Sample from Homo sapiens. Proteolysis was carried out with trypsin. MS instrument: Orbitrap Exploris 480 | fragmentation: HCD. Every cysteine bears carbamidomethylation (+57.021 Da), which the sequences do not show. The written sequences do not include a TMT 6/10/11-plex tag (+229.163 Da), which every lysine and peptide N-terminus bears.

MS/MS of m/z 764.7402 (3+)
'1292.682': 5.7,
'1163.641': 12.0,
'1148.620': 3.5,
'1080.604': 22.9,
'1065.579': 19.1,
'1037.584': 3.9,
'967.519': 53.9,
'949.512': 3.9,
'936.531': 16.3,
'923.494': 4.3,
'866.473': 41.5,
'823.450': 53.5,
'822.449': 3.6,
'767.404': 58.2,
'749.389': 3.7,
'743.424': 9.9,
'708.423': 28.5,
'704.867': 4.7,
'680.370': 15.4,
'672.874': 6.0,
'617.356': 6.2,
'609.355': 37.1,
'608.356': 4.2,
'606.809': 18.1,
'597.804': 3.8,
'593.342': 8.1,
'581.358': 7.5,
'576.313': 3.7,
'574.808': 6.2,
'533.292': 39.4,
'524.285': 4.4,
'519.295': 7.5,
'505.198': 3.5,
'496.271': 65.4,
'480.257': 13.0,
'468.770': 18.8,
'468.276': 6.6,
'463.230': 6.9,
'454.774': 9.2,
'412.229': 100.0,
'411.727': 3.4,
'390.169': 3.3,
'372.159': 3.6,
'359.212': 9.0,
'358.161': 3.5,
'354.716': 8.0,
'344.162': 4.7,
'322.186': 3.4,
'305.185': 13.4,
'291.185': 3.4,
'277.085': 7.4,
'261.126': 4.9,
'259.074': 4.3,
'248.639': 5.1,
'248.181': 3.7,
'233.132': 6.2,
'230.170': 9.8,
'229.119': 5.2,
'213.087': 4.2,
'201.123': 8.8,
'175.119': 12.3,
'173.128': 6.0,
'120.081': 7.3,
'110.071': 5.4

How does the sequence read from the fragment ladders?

The precursor ion at m/z 764.7402 carries charge 3+, so its neutral mass is 2291.199 Da.

y-ion ladder, read starting at the C-terminus, from H2O plus a proton (19.018):
y1 175.119: +156.101 = R
y2 322.186: +147.067 = F
y4 480.257: +158.071 = a gap (could be A + S, or G + T, in either order)
y5 593.342: +113.085 = L/I
y6 680.370: +87.028 = S
y7 767.404: +87.034 = S
y8 866.473: +99.069 = V
y9 967.519: +101.046 = T
y10 1080.604: +113.085 = L/I
MH+ exceeds the last y ion by 1211.60, corresponding to residues left unassigned

b series (read from the N-terminus; start 1.007, a proton):
b1 359.212: +358.205 = E with the terminal +229.16
b2 496.271: +137.059 = H
b3 609.355: +113.084 = L/I
b4 708.423: +99.068 = V
b5 823.450: +115.027 = D
b6 936.531: +113.081 = L/I
b7 1065.579: +129.048 = E

From b 1065.579, y 1080.604 and the neutral mass: 147.03 = M(+15.99)

Result: EHLVDLEM[Oxidation]LTVSSL(158.071 Da)FR, incomplete where a mass is shown. Mass does not tell L from I, so L stands for either.

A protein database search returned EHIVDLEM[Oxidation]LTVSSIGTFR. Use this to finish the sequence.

Gap 158.071 -> GT (158.069)
Peptide mass: 2291.203 Da (calculated).

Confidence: near certain
Annotated peaks: H immonium (110.07), F immonium (120.08), internal TV-CO (173.13), y_1 (175.12), internal TV (201.12), internal DL (229.12), intact tag (230.17), internal M[Oxidation]L-CO (233.13), b_2²⁺ (248.64), internal EM[Oxidation]-H2O (259.07), internal M[Oxidation]L (261.13), internal EM[Oxidation] (277.09), y_2 (322.19), b_4²⁺ (354.72), internal DLE (358.16), b_1 (359.21), internal LEM[Oxidation]-H2O (372.16), internal LEM[Oxidation] (390.17), b_5²⁺ (412.23), y_4-NH3 (463.23), a_2 (468.28), b_6²⁺ (468.77), y_4 (480.26), b_2 (496.27), internal DLEM[Oxidation] (505.20), b_7-H2O²⁺ (524.29), b_7²⁺ (533.29), y_5-NH3 (576.31), a_3 (581.36), y_5 (593.34), b_8-H2O²⁺ (597.80), b_8²⁺ (606.81), b_3 (609.36), y_6 (680.37), b_10-H2O²⁺ (704.87), b_4 (708.42), y_7-H2O (749.39), y_7 (767.40), b_5 (823.45), y_8 (866.47), b_6 (936.53), y_9-H2O (949.51), y_9 (967.52), a_7 (1037.58), b_7 (1065.58), y_10 (1080.60), b_8-CH4SO (1148.62), y_11-CH4SO (1163.64), y_12-CH4SO (1292.68)